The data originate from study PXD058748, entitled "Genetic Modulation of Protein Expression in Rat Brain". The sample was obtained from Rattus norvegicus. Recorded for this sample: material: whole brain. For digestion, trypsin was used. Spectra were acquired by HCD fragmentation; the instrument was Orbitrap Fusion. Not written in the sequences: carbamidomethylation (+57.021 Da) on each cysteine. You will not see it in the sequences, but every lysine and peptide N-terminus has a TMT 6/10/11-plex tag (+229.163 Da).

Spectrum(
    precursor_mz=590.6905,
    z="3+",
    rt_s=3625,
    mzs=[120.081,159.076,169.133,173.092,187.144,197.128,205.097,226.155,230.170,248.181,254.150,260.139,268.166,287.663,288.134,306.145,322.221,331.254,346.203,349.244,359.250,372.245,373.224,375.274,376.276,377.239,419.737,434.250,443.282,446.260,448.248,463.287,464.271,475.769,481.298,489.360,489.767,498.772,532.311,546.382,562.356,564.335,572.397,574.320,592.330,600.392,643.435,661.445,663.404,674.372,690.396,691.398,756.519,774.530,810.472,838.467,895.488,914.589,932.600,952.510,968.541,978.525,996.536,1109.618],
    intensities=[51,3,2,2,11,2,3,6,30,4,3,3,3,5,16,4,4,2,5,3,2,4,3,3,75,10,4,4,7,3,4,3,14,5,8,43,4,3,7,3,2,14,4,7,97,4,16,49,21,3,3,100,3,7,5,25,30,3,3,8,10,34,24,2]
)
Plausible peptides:
  FSQVFGTLATLK, 99%
Modified residues: only the fixed ones; Elemental formula: C78[13C]8H138N16[15N]2O21; Monoisotopic mass: 1769.0493 Da; Precursor mass error: +0.2 ppm; Intensity explained: 85%; Backbone bonds with an ion: 10 of 11; Source protein: Transmembrane protein 186 (Tmem186, Q4KLZ1); Location: 202-213; Order taken from the database: A9-T10
Peak labels: [(120.081, "F immonium"), (159.076, "internal GT"), (173.092, "internal AT"), (205.097, "internal FG"), (230.170, "cleaved tag"), (288.134, "internal FGT-H2O"), (306.145, "internal FGT"), (322.221, "y4-H2O++"), (349.244, "a1"), (359.250, "y1-NH3"), (376.276, "y1"), (377.239, "b1"), (446.260, "b2-H2O"), (464.271, "b2"), (489.360, "y2"), (564.335, "a3"), (572.397, "y3-H2O"), (574.320, "b3-H2O"), (592.330, "b3"), (643.435, "y4-H2O"), (661.445, "y4"), (663.404, "a4"), (674.372, "b4-NH3"), (691.398, "b4"), (756.519, "y5-H2O"), (774.530, "y5"), (810.472, "a5"), (838.467, "b5"), (895.488, "b6"), (914.589, "y7-H2O"), (932.600, "y7"), (968.541, "a7"), (978.525, "b7-H2O"), (996.536, "b7"), (1109.618, "b8")]